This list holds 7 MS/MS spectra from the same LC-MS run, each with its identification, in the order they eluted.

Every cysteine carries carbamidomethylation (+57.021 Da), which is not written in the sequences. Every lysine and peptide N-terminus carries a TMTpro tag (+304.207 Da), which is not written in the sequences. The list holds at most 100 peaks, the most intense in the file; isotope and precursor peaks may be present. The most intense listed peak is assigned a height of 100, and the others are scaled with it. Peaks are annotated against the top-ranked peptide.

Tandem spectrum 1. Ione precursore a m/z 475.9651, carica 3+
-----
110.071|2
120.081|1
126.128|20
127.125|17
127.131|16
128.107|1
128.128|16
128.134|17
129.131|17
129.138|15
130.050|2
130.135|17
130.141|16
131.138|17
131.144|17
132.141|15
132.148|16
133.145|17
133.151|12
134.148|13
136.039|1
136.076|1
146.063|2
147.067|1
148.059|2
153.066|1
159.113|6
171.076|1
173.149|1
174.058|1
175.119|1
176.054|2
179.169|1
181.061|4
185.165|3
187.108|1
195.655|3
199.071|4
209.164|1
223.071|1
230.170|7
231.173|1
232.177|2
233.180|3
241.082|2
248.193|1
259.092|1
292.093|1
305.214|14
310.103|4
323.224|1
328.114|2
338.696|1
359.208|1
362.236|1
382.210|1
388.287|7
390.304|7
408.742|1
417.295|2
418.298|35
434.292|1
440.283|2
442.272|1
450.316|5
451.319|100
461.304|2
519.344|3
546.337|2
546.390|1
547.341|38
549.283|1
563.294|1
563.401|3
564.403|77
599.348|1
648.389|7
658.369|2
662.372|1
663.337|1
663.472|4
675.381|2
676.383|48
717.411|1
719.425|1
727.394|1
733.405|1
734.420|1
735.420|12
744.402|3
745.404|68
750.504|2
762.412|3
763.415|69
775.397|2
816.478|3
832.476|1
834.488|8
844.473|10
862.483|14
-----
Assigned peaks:
451.32: y1 +K
564.40: y2 +I
663.47: y3 +V
750.50: y4 +S
418.30: b1 +I
547.34: b2 +E
676.38: b3 +E
763.42: b4 +S
862.48: b5 +V
434.29: y1-NH3
546.39: y2-H2O
658.37: b3-H2O
745.40: b4-H2O
844.47: b5-H2O
390.30: a1
519.34: a2
648.39: a3
735.42: a4
834.49: a5
159.11: internal SV-CO
187.11: internal SV
241.08: internal EE-H2O
259.09: internal EE
305.21: cleaved tag
126.13: reporter
127.13: reporter
127.13: reporter
128.13: reporter
128.13: reporter
129.13: reporter
129.14: reporter
130.14: reporter
130.14: reporter
131.14: reporter
131.14: reporter
132.14: reporter
132.15: reporter
133.15: reporter
133.15: reporter
134.15: reporter
Candidate peptides:
1. IEESVIK (99%)

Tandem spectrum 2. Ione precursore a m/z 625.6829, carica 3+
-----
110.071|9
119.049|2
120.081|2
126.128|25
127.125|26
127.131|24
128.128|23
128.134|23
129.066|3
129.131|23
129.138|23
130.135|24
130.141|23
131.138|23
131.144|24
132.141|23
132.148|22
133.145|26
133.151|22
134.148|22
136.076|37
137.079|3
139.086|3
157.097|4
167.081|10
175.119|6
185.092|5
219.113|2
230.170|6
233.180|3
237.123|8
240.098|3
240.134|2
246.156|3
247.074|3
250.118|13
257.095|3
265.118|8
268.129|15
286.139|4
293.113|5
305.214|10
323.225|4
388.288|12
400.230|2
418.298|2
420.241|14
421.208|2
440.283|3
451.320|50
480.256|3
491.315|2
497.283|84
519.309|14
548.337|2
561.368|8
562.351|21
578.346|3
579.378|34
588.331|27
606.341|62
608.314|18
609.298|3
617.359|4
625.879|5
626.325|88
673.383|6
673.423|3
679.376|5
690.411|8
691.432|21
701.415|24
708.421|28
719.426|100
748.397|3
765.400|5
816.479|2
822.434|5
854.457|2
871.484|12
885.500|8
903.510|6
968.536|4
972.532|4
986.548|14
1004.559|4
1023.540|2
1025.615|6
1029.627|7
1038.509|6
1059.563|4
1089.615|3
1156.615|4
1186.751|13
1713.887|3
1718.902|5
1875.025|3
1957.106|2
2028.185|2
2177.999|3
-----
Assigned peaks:
451.32: y1 +K
579.38: y2 +Q
708.42: y3 +E
871.48: y4 +Y
972.53: y5 +T
1059.56: y6 +S
1156.62: y7 +P
420.24: b1 +D
519.31: b2 +V
606.34: b3 +S
719.43: b4 +L
816.48: b5 +P
903.51: b6 +S
1004.56: b7 +T
561.37: y2-H2O
562.35: y2-NH3
690.41: y3-H2O
854.46: y4-NH3
588.33: b3-H2O
701.42: b4-H2O
885.50: b6-H2O
986.55: b7-H2O
491.32: a2
578.35: a3
691.43: a4
1875.03: parent
157.10: internal PS-CO
167.08: internal PS-H2O
185.09: internal PS
237.12: internal TY-CO
265.12: internal TY
268.13: internal PST-H2O
286.14: internal PST
293.11: internal YE
136.08: imm. Y
305.21: cleaved tag
126.13: reporter
127.13: reporter
127.13: reporter
128.13: reporter
128.13: reporter
129.13: reporter
129.14: reporter
130.14: reporter
130.14: reporter
131.14: reporter
131.14: reporter
132.14: reporter
132.15: reporter
133.15: reporter
133.15: reporter
134.15: reporter
137.08: imm. Y iso1
Candidate peptides:
1. DVSLPSTYEQK (99%)

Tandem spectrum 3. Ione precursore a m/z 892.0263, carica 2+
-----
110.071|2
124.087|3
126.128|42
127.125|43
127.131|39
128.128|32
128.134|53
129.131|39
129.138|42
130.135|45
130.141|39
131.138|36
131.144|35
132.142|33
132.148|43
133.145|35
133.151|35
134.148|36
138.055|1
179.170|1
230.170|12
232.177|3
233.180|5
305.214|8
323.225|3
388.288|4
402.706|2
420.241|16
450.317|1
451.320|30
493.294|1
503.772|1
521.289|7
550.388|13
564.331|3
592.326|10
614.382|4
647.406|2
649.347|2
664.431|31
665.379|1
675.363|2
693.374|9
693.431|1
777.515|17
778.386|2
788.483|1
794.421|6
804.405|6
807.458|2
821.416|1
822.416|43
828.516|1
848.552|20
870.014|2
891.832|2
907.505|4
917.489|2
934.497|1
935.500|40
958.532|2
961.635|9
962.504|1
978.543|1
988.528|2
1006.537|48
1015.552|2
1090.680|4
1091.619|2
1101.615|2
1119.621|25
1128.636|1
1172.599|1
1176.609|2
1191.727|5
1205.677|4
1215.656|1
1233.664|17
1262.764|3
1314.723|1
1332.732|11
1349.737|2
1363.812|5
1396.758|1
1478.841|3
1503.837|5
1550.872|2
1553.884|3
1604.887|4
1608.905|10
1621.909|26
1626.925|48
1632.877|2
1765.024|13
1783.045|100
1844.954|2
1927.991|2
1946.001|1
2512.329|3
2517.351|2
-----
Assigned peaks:
451.32: y1 +K
550.39: y2 +V
664.43: y3 +N
777.52: y4 +I
848.55: y5 +A
961.64: y6 +I
1090.68: y7 +E
1191.73: y8 +T
1262.76: y9 +A
1363.81: y10 +T
420.24: b1 +D
521.29: b2 +T
592.33: b3 +A
693.37: b4 +T
822.42: b5 +E
935.50: b6 +I
1006.54: b7 +A
1119.62: b8 +I
1233.66: b9 +N
1332.73: b10 +V
647.41: y3-NH3
675.36: b4-H2O
804.41: b5-H2O
917.49: b6-H2O
988.53: b7-H2O
1101.62: b8-H2O
1215.66: b9-H2O
1314.72: b10-H2O
493.29: a2
564.33: a3
665.38: a4
794.42: a5
907.51: a6
978.54: a7
1091.62: a8
1205.68: a9
1783.05: parent
305.21: cleaved tag
126.13: reporter
127.13: reporter
127.13: reporter
128.13: reporter
128.13: reporter
129.13: reporter
129.14: reporter
130.14: reporter
130.14: reporter
131.14: reporter
131.14: reporter
132.14: reporter
132.15: reporter
133.15: reporter
133.15: reporter
134.15: reporter
Candidate peptides:
1. DTATEIAINVK (99%)
Looks chimeric with: DLVRPTITTSDEPDTLYK [z=3] - y2 614.38, y4 828.52, b11 1503.84, b12 1632.88, b14 1844.95, b15 1946.00

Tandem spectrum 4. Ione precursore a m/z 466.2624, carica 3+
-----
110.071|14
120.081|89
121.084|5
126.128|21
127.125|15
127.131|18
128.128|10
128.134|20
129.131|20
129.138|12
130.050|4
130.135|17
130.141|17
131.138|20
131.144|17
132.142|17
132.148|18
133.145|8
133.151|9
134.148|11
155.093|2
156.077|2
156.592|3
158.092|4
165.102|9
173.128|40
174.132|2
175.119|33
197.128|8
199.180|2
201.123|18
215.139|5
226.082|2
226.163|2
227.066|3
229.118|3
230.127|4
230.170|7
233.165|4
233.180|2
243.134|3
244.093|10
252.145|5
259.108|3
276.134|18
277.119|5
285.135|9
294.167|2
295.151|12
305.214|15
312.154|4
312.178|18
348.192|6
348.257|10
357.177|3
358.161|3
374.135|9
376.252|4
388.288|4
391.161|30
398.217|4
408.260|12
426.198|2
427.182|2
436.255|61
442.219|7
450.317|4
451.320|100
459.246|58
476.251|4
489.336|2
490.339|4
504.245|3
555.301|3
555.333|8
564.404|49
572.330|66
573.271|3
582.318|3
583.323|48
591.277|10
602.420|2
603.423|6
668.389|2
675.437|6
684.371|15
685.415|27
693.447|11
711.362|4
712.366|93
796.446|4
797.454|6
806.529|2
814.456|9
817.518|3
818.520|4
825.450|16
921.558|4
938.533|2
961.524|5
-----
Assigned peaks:
175.12: y1 +R
312.18: y2 +H
156.59: y2 2+
459.25: y3 +F
230.13: y3 2+
572.33: y4 +L
685.42: y5 +I
814.46: y6 +E
961.52: y7 +F
436.26: b1 +M
583.32: b2 +F
712.37: b3 +E
825.45: b4 +I
938.53: b5 +L
158.09: y1-NH3
294.17: y2-H2O
295.15: y2-NH3
442.22: y3-NH3
555.30: y4-NH3
668.39: y5-NH3
796.45: y6-H2O
408.26: a1
555.33: a2
684.37: a3
797.45: a4
215.14: internal EI-CO
243.13: internal EI
259.11: internal FE-H2O
277.12: internal FE
285.14: internal FH
398.22: internal LFH
110.07: imm. H
120.08: imm. F
305.21: cleaved tag
126.13: reporter
127.13: reporter
127.13: reporter
128.13: reporter
128.13: reporter
129.13: reporter
129.14: reporter
130.14: reporter
130.14: reporter
131.14: reporter
131.14: reporter
132.14: reporter
132.15: reporter
133.15: reporter
133.15: reporter
134.15: reporter
121.08: imm. F iso1
Candidate peptides:
1. MFEILFHR (99%)

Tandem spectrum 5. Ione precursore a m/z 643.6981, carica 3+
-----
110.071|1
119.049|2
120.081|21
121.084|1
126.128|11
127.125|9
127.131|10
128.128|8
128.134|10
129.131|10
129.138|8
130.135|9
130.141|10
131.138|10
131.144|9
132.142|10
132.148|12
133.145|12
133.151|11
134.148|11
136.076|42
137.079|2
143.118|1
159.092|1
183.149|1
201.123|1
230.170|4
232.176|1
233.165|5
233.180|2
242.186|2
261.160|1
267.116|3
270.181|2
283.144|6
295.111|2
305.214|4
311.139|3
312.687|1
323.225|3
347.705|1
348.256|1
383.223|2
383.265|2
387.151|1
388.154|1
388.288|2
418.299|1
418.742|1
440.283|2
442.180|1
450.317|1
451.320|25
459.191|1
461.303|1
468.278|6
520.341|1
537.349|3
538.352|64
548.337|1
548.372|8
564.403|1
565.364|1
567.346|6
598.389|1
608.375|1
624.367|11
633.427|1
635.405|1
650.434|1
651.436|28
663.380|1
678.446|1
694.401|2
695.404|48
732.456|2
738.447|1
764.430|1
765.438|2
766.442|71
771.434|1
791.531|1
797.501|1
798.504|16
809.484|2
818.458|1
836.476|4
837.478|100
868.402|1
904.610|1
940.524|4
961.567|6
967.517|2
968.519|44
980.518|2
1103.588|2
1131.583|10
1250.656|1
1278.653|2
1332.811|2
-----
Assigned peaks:
451.32: y1 +K
538.35: y2 +S
651.44: y3 +I
798.50: y4 +F
961.57: y5 +Y
468.28: b1 +Y
567.35: b2 +V
624.37: b3 +G
695.40: b4 +A
766.44: b5 +A
837.48: b6 +A
968.52: b7 +M
1131.58: b8 +Y
1278.65: b9 +F
520.34: y2-H2O
633.43: y3-H2O
440.28: a1
738.45: a5
809.48: a6
940.52: a7
1103.59: a8
1250.66: a9
201.12: internal IS
233.17: internal FI-CO
261.16: internal FI
267.12: internal MY-CO
283.14: internal YF-CO
295.11: internal MY
311.14: internal YF
442.18: internal MYF
120.08: imm. F
136.08: imm. Y
305.21: cleaved tag
126.13: reporter
127.13: reporter
127.13: reporter
128.13: reporter
128.13: reporter
129.13: reporter
129.14: reporter
130.14: reporter
130.14: reporter
131.14: reporter
131.14: reporter
132.14: reporter
132.15: reporter
133.15: reporter
133.15: reporter
134.15: reporter
121.08: imm. F iso1
137.08: imm. Y iso1
Candidate peptides:
1. YVGAAAMYFISK (99%)

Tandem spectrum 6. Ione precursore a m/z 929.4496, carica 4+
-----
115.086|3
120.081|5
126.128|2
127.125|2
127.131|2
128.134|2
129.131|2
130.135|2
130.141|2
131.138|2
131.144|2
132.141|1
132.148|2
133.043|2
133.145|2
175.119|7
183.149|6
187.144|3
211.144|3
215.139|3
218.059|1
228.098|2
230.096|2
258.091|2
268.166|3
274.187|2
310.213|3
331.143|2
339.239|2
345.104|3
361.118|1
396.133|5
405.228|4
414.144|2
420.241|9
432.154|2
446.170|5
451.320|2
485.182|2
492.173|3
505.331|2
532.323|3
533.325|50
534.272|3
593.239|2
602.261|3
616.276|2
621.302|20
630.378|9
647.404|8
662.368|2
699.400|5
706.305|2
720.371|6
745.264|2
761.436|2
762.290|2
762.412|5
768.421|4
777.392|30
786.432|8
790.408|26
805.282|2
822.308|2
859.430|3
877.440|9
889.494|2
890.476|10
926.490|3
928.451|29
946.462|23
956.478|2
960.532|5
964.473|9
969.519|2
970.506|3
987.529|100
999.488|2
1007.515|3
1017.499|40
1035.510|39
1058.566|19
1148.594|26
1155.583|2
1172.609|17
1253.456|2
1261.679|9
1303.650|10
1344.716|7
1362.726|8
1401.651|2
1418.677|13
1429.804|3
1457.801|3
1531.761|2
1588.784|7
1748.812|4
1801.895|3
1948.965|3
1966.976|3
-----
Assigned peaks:
175.12: y1 +R
274.19: y2 +V
405.23: y3 +M
534.27: y4 +E
621.30: y5 +S
720.37: y6 +V
777.39: y7 +G
890.48: y8 +L
987.53: y9 +P
1058.57: y10 +A
1172.61: y11 +N
1303.65: y12 +M
1418.68: y13 +D
1531.76: y14 +L
1588.78: y15 +G
1748.81: y16 +C
420.24: b1 +D
533.33: b2 +I
630.38: b3 +P
790.41: b4 +C
877.44: b5 +S
964.47: b6 +S
1035.51: b7 +A
1148.59: b8 +L
1261.68: b9 +L
1362.73: b10 +T
1966.98: b15
969.52: y9-H2O
970.51: y9-NH3
1155.58: y11-NH3
1401.65: y13-NH3
859.43: b5-H2O
946.46: b6-H2O
1017.50: b7-H2O
1344.72: b10-H2O
1457.80: b11-H2O
1801.90: b14-H2O
1948.97: b15-H2O
505.33: a2
762.41: a4
1007.52: a7
183.15: internal IP-CO
187.14: internal LT-CO
211.14: internal IP
215.14: internal LT
218.06: internal CG
230.10: internal PC-CO
258.09: internal PC
268.17: internal PLG
331.14: internal CGL
345.10: internal DDN
361.12: internal DMN
432.15: internal PCSS
446.17: internal CGLD
492.17: internal DDNF
616.28: internal PCSSAL
120.08: imm. F
133.04: imm. C(cam)
126.13: reporter
127.13: reporter
127.13: reporter
128.13: reporter
129.13: reporter
130.14: reporter
130.14: reporter
131.14: reporter
131.14: reporter
132.14: reporter
132.15: reporter
133.15: reporter
Candidate peptides:
1. DIPCSSALLTIDDNFCGLDMNAPLGVSEMVR (99%)

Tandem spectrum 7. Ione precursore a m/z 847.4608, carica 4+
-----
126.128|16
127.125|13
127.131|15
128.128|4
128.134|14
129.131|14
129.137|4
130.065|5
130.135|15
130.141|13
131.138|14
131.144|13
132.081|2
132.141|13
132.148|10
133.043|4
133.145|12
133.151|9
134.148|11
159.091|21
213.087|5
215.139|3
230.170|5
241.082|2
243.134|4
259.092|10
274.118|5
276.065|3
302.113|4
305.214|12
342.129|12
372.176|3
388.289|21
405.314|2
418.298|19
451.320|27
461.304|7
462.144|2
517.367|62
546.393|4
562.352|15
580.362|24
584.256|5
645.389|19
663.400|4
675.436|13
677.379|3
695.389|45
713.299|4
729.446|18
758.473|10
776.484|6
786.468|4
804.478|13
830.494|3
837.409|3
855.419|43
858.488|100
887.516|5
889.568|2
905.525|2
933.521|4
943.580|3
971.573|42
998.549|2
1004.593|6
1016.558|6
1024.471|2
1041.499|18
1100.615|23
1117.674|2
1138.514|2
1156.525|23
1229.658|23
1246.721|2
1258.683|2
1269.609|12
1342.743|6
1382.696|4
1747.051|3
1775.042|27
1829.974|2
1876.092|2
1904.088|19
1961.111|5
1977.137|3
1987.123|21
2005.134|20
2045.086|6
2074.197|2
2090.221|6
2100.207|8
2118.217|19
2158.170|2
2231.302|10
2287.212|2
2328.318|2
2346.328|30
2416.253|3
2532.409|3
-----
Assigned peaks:
451.32: y1 +K
580.36: y2 +E
695.39: y3 +D
855.42: y4 +C
1041.50: y5 +W
1156.53: y6 +D
1269.61: y7 +I
1382.70: y8 +L
2045.09: y11 +KET
2158.17: y12 +I
2287.21: y13 +E
2416.25: y14 +E
418.30: b1 +I
517.37: b2 +V
729.45: b4 +PD
858.49: b5 +E
971.57: b6 +I
1100.62: b7 +E
1229.66: b8 +E
1342.74: b9 +I
1775.04: b10 +K
1904.09: b11 +E
2005.13: b12 +T
2118.22: b13 +L
2231.30: b14 +I
2346.33: b15 +D
2532.41: b16 +W
562.35: y2-H2O
677.38: y3-H2O
837.41: y4-H2O
1024.47: y5-NH3
1138.51: y6-H2O
1987.12: b12-H2O
2100.21: b13-H2O
2328.32: b15-H2O
830.49: a5
943.58: a6
1747.05: a10
1876.09: a11
1977.14: a12
2090.22: a13
213.09: internal PD
215.14: internal TL
241.08: internal EE-H2O
243.13: internal EI
259.09: internal EE
274.12: internal DW-CO
276.07: internal CD
302.11: internal DW
342.13: internal PDE
372.18: internal EIE
462.14: internal DWC
546.39: internal IK
584.26: internal PDEIE
645.39: internal KET-H2O
663.40: internal KET
675.44: internal EIK
713.30: internal PDEIEE
776.48: internal IKET
804.48: internal EEIK
133.04: imm. C(cam)
159.09: imm. W
305.21: cleaved tag
126.13: reporter
127.13: reporter
127.13: reporter
128.13: reporter
128.13: reporter
129.13: reporter
129.14: reporter
130.14: reporter
130.14: reporter
131.14: reporter
131.14: reporter
132.14: reporter
132.15: reporter
133.15: reporter
133.15: reporter
134.15: reporter
Candidate peptides:
1. IVPDEIEEIKETLIDWCDEK (99%)

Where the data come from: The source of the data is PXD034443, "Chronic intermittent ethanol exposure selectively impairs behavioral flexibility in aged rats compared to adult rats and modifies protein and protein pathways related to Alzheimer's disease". Sample origin: Rattus norvegicus. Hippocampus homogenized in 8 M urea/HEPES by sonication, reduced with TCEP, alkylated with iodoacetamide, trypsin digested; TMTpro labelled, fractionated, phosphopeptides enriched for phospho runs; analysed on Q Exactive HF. The sample: material: hippocampus; time: young adult (8 weeks old at start); tmt mix: ethanol gavage and water gavage rats; fraction: 23. Digestion was done with trypsin. The spectra were recorded on Q Exactive HF.